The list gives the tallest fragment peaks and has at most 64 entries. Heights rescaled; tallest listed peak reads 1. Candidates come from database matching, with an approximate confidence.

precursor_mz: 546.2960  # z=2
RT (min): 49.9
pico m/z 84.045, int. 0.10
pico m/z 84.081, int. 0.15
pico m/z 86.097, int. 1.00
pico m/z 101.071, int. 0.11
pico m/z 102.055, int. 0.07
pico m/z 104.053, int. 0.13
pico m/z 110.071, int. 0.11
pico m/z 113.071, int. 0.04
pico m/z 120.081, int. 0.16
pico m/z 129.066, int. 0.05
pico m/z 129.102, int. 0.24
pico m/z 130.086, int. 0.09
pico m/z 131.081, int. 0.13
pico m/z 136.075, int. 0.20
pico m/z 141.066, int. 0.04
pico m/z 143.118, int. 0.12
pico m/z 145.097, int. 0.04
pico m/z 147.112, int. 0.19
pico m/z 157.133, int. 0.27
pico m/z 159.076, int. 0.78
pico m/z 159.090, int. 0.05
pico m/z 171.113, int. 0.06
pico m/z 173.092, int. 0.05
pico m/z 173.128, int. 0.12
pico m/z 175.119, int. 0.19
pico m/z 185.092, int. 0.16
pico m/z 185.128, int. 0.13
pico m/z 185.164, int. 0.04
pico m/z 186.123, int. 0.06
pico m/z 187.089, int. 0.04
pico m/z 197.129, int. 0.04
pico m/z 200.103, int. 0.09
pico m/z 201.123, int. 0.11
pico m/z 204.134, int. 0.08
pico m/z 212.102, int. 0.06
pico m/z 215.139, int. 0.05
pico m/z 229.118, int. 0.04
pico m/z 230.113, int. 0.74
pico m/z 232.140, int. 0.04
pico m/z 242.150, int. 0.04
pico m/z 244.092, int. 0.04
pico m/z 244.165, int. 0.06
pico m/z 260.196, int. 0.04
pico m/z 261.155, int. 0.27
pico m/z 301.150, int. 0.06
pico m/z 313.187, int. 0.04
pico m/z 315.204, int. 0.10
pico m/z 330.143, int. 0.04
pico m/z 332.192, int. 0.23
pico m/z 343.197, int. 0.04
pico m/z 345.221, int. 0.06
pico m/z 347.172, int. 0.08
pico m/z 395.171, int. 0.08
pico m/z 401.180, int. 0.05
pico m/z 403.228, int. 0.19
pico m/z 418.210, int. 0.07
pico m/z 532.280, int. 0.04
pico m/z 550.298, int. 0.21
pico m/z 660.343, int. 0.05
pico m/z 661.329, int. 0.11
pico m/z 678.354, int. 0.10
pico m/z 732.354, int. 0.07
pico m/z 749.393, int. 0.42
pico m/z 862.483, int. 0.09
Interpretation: TGAIAQFAAGGK
Confidence: firm, 99%
Could also be: none found
Theoretical neutral mass: 1090.5771 Da
Neutral mass: 1090.577 Da
Residues the ladder does not order: T1-G2
Fragment assignments: 147.11: y1 | 204.13: y2 | 261.16: y3 | 332.19: y4 | 403.23: y5 | 550.30: y6 | 678.35: y7 | 749.39: y8 | 862.48: y9 | 159.08: b2 | 230.11: b3 | 343.20: b4 | 129.10: y1-H2O | 130.09: y1-NH3 | 186.12: y2-H2O | 661.33: y7-NH3 | 141.07: b2-H2O | 212.10: b3-H2O | 131.08: a2 | 315.20: a4 | 129.07: int GA | 157.13: int AI-CO | 185.13: int AI | 200.10: int AQ | 242.15: int GAI | 313.19: int IAQ | 347.17: int AQF | 418.21: int AQFA | 84.05: Imm-Q-NH3 | 84.08: Imm-K-NH3 | 86.10: Imm-L/I | 101.07: Imm-Q | 120.08: Imm-F

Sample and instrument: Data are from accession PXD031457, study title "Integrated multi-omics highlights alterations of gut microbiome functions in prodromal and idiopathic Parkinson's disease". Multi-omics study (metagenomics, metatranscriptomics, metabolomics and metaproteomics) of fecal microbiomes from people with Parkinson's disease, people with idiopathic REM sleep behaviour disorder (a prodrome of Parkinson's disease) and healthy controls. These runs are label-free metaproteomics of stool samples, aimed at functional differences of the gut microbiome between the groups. Experimental condition: organism: human gut metagenome; material: feces. Enzyme: trypsin. Data acquired on Q Exactive HF.